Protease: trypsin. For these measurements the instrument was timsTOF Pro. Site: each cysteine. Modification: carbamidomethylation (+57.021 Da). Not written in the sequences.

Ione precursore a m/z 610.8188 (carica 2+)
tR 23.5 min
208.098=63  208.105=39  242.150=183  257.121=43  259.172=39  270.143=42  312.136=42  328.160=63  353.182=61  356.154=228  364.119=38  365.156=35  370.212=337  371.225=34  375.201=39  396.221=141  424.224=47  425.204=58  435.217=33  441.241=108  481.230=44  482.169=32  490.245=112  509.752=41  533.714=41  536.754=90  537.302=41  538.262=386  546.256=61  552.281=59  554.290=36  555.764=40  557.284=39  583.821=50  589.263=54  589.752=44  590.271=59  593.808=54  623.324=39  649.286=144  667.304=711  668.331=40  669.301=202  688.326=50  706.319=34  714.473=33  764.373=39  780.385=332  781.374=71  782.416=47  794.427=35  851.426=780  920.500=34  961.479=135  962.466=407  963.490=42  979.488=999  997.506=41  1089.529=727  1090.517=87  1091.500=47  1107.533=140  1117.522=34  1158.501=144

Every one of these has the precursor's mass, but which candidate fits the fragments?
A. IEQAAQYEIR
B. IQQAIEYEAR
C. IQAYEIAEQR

It is B, IQQAIEYEAR.

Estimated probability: 99%
Peak identities: [(375.201, "y3"), (538.262, "y4"), (667.304, "y5"), (780.385, "y6"), (851.426, "y7"), (979.488, "y8"), (490.245, "y8²⁺"), (1107.533, "y9"), (242.150, "b2"), (370.212, "b3"), (441.241, "b4"), (649.286, "y5-H2O"), (961.479, "y8-H2O"), (962.466, "y8-NH3"), (1089.529, "y9-H2O"), (1090.517, "y9-NH3"), (353.182, "b3-NH3"), (424.224, "b4-NH3"), (537.302, "b5-NH3"), (328.160, "internal-QQA")]